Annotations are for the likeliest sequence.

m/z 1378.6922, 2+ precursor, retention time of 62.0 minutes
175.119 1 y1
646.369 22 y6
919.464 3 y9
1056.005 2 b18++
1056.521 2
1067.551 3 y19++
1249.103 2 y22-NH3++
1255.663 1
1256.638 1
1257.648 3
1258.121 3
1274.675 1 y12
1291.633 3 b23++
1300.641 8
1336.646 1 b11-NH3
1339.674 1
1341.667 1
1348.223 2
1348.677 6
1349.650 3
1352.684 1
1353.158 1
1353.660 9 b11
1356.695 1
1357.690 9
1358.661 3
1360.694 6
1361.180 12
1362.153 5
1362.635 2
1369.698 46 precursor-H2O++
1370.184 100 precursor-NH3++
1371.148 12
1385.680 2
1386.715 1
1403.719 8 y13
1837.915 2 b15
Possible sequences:
1) IENHEGVRRFDEILEASDGIMVAR - strong, 90%
Chemical formula: C117H190N36O39S
Share of listed intensity explained: 70%
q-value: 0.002
Residues whose order the peaks leave open: I1-E5, G6-D11, I13-E15, A16-D18, G19-A23

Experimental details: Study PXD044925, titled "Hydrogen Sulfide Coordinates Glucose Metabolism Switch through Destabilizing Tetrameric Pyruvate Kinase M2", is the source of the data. Species: Homo sapiens. Conditions of this sample: strain: MDA-MB-231; material: cell lysate; treatment: sodium hydrosulfide (NaHS); dose: 100 nM for 30 min; extract: anti-PKM2 immunoprecipitation. Protein cleavage by trypsin. The fragments were produced by HCD.